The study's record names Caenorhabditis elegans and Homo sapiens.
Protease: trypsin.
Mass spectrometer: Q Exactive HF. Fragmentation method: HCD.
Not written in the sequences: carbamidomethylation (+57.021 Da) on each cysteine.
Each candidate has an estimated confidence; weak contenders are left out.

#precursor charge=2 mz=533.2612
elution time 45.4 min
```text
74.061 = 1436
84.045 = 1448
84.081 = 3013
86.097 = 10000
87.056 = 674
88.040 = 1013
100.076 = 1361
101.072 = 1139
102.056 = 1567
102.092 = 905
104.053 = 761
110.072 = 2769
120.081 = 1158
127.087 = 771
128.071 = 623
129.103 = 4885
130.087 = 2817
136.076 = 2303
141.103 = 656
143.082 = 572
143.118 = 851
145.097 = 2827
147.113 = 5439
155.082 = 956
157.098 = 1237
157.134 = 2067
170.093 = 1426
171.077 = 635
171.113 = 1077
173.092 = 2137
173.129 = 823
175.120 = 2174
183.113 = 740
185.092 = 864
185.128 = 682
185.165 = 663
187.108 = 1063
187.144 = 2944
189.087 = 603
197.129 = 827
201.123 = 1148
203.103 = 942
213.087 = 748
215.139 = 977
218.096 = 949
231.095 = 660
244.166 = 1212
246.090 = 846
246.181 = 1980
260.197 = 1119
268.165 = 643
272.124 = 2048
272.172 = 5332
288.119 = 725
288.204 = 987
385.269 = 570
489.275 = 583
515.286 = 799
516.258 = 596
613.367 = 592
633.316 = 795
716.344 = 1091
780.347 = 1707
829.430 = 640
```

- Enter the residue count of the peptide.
  Residues: 9.

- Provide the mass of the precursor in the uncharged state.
  Subtract 1.00728 from the m/z and multiply the result by 2: 1064.508 Da.

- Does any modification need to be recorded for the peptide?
  Yes, this peptide carries oxidation on M4.

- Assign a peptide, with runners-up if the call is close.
  ATIM(ox)EDELK (0.99)

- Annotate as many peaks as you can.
  86.097 -> imm. L/I; 147.113 -> y1+; 129.103 -> y1-H2O+; 84.081 -> imm. K-NH3; 145.097 -> a2+; 130.087 -> y1-NH3+; 173.092 -> b2+; 780.347 -> y6+; 102.056 -> imm. E; 84.045 -> imm. E-H2O; 74.061 -> imm. T; 260.197 -> y2+; 716.344 -> y6-CH4SO+; 88.040 -> imm. D; 155.082 -> b2-H2O+; 633.316 -> y5+; 104.053 -> imm. M; 268.165 -> b3-H2O+; 829.430 -> y7-CH4SO+

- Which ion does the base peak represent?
  m/z 86.097 is identified as imm. L/I, representing the immonium ion of leucine or isoleucine.

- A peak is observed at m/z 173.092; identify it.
  The annotation at m/z 173.092 is b2+, which stands for the first 2 residues (AT), charge 1+.

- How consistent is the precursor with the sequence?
  Error +1.8 ppm vs. calculated m/z 533.2603.